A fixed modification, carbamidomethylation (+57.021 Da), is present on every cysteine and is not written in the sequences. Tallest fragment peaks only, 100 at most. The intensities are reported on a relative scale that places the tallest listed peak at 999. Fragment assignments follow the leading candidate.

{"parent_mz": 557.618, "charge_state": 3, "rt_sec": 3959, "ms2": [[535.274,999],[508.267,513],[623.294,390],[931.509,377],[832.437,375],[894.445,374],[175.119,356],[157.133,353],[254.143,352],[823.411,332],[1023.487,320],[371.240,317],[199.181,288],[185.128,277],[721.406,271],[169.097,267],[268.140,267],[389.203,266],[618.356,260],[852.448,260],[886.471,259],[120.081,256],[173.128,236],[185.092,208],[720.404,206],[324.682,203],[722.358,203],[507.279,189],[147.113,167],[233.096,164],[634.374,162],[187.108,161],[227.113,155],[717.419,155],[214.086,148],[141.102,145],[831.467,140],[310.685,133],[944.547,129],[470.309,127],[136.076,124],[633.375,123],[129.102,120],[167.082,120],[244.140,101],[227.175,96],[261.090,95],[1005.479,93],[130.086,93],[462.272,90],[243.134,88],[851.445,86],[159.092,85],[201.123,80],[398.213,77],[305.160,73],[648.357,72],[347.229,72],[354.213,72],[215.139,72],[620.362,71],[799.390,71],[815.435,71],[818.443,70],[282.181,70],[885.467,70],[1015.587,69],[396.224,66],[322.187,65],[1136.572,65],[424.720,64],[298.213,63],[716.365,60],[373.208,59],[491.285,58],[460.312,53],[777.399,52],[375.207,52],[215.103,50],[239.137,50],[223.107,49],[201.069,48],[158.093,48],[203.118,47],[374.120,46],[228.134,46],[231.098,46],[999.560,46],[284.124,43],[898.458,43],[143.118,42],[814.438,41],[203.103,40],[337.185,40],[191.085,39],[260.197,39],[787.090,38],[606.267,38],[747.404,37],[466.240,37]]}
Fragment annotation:
120.081,immonium F
158.093,y1-NH3
159.092,immonium W
175.119,y1
227.113,b2-NH3
244.140,b2
268.140,b5++
305.160,y2-NH3
322.187,y2
324.682,b6++
389.203,b7++
398.213,b4
424.720,b8++
466.240,b9-H2O++
507.279,a5
508.267,y3
535.274,b5
606.267,y4-NH3
620.362,a6
623.294,y4
648.357,b6
722.358,y5
777.399,b7
823.411,y6
894.445,y7
1005.479,y8-H2O
1023.487,y8
1136.572,y9
Candidates, best first:
1. SRPGHLEATVDWFR	very strong
Mods: none
Monoisotopic mass: 1669.8325 Da
Bond coverage: 11 of 13
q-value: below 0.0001

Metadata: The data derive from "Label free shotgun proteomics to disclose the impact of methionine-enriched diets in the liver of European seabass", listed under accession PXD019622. Organism(s): Dicentrarchus labrax. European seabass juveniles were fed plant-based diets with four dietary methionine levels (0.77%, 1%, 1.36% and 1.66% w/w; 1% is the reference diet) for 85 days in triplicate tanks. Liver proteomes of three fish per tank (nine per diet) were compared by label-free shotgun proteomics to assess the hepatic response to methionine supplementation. Conditions of this sample: material: liver; time: 85 days of feeding. The proteins underwent trypsin digestion. The instrument used was Q Exactive.